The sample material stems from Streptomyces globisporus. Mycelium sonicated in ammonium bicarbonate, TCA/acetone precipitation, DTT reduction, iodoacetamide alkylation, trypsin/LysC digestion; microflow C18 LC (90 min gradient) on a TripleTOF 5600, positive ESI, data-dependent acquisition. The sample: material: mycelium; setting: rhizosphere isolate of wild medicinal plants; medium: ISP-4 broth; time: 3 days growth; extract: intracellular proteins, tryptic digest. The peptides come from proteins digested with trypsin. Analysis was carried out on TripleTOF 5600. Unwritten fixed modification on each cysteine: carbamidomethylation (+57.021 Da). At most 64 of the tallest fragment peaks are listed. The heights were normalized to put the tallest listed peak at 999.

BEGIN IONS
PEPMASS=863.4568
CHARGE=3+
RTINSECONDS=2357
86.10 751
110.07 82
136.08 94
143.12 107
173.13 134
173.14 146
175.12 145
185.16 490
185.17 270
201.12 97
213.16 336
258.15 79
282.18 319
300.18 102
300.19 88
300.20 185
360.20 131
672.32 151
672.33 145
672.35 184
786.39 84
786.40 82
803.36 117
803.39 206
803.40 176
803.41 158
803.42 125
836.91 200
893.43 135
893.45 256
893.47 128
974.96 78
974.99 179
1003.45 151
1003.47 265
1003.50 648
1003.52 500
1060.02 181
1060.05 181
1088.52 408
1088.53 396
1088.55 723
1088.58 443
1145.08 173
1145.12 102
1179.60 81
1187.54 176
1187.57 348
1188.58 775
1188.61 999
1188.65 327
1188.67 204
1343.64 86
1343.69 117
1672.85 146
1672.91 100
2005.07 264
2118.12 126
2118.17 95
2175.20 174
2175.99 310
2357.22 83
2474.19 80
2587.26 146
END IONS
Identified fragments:
| m/z | ion |
|---|---|
| 175.12 | y1 |
| 360.20 | y3 |
| 803.40 | y8 |
| 1187.57 | y12 |
| 1343.69 | y13 |
| 672.33 | y13^2+ |
| 786.39 | y15^2+ |
| 1672.85 | y16 |
| 836.91 | y16^2+ |
| 893.45 | y17^2+ |
| 974.99 | y18^2+ |
| 1003.50 | y19^2+ |
| 1060.05 | y20^2+ |
| 1088.55 | y21^2+ |
| 1145.08 | y22^2+ |
| 1188.61 | y23^2+ |
| 213.16 | b2 |
| 300.19 | b3 |
| 1179.60 | y23-H2O^2+ |
| 282.18 | b3-H2O |
| 185.16 | a2 |
| 173.13 | internal SI-CO |
| 201.12 | internal SI |
| 86.10 | immonium L/I |
| 136.08 | immonium Y |
Shortlist:
1. IVSIGLGYLTLDRPTADLSGGEGQR (prob. 99%)
Monoisotopic mass: 2587.3606 Da; Share of listed intensity explained: 48%; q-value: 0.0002; Stretches of unproven order: I1-V2, L11-D12, P14-D17, L18-E22, G23-Q24